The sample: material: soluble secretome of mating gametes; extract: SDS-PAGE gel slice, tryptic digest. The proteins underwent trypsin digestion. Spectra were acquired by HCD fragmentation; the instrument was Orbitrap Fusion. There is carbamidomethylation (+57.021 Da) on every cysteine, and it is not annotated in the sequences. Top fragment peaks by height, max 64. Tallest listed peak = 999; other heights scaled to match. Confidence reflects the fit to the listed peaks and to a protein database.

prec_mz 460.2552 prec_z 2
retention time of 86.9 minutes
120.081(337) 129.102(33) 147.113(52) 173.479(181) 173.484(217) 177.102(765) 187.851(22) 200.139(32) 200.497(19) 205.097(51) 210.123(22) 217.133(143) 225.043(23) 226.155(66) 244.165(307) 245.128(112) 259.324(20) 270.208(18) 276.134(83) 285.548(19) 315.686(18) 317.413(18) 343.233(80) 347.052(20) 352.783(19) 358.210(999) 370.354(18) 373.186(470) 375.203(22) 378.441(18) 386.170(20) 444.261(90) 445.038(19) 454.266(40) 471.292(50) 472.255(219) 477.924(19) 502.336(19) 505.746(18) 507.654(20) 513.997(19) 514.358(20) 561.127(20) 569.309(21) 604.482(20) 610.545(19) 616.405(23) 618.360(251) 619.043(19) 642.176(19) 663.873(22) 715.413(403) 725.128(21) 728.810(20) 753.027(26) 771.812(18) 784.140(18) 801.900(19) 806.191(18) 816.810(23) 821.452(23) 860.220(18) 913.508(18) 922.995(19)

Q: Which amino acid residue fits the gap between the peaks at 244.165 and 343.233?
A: The two peaks differ by 99.068; this matches valine (V), residue mass 99.068.

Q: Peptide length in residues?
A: It has 8 residues.

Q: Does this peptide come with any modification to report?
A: Nope.

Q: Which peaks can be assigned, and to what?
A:
358.210 → y6++
177.102 → a2
373.186 → internal PFQ
715.413 → y6
120.081 → F immonium
244.165 → y2
618.360 → y5
472.255 → internal PFQV
217.133 → internal FP-CO
245.128 → internal FP
276.134 → internal FQ
343.233 → y3
226.155 → y2-H2O
147.113 → y1
205.097 → b2
471.292 → y4
454.266 → y4-NH3
129.102 → y1-H2O
375.203 → internal FQV
569.309 → internal PFQVP

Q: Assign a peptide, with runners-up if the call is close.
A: GFPFQVPK
Conf.: almost certain

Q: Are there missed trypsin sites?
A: Missed sites: 0.

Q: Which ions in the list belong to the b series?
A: b2.